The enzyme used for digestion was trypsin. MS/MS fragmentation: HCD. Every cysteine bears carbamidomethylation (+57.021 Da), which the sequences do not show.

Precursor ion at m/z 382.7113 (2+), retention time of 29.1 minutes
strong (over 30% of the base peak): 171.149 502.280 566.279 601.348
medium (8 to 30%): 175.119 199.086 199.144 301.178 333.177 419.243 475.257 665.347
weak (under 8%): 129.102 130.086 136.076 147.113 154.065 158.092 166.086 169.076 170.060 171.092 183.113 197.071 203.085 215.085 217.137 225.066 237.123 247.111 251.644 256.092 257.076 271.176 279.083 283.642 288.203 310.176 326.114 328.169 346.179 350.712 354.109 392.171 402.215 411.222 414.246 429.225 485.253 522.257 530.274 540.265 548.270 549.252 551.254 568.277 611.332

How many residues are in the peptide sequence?
Length: 6 residues.

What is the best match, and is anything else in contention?
1. VVM[Oxidation]MIR (prob. 99%)

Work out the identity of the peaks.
{"y1-NH3": 158.09, "a2": 171.15, "y1": 175.12, "b2": 199.14, "internal-VM[Oxidation]": 247.11, "y4-CH4SO++": 251.64, "y2-NH3": 271.18, "internal-M[Oxidation]M": 279.08, "y4++": 283.64, "y2": 288.20, "y5-CH4SO++": 301.18, "b3-H2O": 328.17, "y5++": 333.18, "b3": 346.18, "p-CH4SO++": 350.71, "y3-NH3": 402.22, "y3": 419.24, "y4-CH4SO": 502.28, "y4-H2O": 548.27, "y4-NH3": 549.25, "y4": 566.28, "y5-CH4SO": 601.35, "y5": 665.35}

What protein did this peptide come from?
Angiopoietin-related protein 2 (ANGPTL2, Q9UKU9), residues 481 to 486.

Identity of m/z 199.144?
m/z 199.144 is due to b2, that is, the first 2 residues (VV), charge 1+.

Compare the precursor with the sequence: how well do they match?
Error in ppm: -0.5 (calculated m/z 382.7115).